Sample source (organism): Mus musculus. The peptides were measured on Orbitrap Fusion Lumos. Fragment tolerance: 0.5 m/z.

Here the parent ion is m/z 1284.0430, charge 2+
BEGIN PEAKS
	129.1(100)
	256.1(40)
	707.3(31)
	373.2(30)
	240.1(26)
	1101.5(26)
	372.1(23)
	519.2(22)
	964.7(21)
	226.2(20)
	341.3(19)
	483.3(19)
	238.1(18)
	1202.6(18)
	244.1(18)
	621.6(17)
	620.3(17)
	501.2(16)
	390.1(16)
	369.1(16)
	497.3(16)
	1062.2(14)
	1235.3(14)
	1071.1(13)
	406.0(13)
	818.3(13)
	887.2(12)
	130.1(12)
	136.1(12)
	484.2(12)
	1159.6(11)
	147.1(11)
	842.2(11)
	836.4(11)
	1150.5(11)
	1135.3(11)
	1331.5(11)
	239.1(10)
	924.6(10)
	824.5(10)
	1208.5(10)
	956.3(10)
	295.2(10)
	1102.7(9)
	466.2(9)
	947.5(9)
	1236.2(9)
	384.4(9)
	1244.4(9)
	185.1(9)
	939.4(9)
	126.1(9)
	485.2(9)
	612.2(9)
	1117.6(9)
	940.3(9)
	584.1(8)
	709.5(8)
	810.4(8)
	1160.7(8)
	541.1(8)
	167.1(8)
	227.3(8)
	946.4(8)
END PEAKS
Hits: {"AEKPSALNS[Phospho]EEETHEQSTEQDK": "60%", "AEKPS[Phospho]ALNSEEETHEQSTEQDK": "35%"}
The peaks do not settle the modification site.
Organism: Mus musculus; Neutral mass: 2566.071 Da
Assignments for the first candidate: 129.1 = y1-H2O, 147.1 = y1, 244.1 = y2-H2O, 373.2 = y3-NH3, 390.1 = y3, 519.2 = y4, 620.3 = y5, 707.3 = y6, 818.3 = y7-NH3, 947.5 = y8-NH3, 1101.5 = y9, 1102.7 = y9 isotope, 1202.6 = y10, 1235.3 = prec-H3PO4(2+), 1331.5 = y11